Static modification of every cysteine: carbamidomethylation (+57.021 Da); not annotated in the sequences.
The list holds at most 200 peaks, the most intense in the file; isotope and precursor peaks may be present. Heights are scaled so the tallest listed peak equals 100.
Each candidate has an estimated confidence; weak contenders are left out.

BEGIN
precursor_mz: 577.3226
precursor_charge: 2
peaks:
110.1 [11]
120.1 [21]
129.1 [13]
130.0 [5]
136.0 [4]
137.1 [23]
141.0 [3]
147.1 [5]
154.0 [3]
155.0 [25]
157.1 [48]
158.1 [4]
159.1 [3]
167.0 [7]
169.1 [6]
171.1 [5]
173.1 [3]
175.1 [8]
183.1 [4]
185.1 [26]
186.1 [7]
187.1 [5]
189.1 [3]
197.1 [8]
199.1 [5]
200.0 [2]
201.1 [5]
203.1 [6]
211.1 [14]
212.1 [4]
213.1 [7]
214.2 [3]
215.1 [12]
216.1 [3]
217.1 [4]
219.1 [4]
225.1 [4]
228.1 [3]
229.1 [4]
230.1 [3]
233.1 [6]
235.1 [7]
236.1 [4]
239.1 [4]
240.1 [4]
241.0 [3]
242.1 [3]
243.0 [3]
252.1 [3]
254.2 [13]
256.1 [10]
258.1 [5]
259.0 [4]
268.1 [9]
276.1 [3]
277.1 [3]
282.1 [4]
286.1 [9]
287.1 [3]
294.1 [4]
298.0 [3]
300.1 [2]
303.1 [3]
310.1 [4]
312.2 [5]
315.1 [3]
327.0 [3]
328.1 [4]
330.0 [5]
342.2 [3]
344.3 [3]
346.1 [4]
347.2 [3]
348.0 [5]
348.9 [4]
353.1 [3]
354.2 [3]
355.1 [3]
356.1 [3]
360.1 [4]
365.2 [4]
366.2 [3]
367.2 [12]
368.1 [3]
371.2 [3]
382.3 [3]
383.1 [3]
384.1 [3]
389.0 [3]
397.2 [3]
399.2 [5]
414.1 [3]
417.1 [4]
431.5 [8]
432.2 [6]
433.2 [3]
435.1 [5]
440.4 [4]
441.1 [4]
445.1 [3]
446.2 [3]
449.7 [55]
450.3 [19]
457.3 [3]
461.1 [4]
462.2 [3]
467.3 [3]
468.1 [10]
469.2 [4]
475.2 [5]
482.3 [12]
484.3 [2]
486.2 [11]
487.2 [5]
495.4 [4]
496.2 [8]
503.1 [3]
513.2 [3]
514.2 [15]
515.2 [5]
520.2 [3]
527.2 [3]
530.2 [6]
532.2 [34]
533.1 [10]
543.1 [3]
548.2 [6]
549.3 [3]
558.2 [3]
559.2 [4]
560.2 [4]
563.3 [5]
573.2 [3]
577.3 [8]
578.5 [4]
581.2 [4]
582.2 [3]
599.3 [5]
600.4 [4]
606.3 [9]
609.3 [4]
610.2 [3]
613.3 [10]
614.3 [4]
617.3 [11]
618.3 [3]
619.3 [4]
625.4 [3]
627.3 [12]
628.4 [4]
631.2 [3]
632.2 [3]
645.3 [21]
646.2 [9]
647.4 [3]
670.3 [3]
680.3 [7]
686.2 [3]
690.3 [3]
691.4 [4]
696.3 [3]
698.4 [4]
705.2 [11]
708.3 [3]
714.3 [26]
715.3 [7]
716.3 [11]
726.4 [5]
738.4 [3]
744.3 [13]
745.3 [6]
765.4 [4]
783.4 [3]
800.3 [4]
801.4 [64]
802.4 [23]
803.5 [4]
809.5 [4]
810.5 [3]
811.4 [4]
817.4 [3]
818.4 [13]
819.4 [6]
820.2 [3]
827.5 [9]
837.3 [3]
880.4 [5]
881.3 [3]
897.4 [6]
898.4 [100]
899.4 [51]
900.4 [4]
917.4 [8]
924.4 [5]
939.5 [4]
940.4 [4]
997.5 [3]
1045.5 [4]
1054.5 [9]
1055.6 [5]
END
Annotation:
129.1 a2+
137.1 y1-H2O+
155.0 y1+
157.1 b2+
228.1 a3+
254.2 y2+
256.1 b3+
367.2 y3+
368.1 y3+ isotope
449.7 y8++
482.3 y4+
613.3 y5+
614.3 y5+ isotope
714.3 y6+
715.3 y6+ isotope
783.4 y7-H2O+
801.4 y7+
802.4 y7+ isotope
898.4 y8+
899.4 y8+ isotope
997.5 y9+
1054.5 y10+
1055.6 y10+ isotope
Potential peptides:
- VGVPSTMDLVK[Label:13C(6)15N(2)] (prob. 99%)
Elemental formula: C44[13C]6H88N10[15N]2O16S
Theoretical neutral mass: 1152.6304 Da
Source protein: ATP-dependent RNA helicase DDX50 (DDX50, Q9BQ39)
Position in protein: 514-524
Neutral mass: 1152.631 Da
Residues whose order the peaks leave open: none

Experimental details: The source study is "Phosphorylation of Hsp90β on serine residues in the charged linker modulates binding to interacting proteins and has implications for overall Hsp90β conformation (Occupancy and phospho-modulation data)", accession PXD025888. Species: Homo sapiens. The measurements were made on Orbitrap Fusion. Fragment tolerance: 0.5 m/z.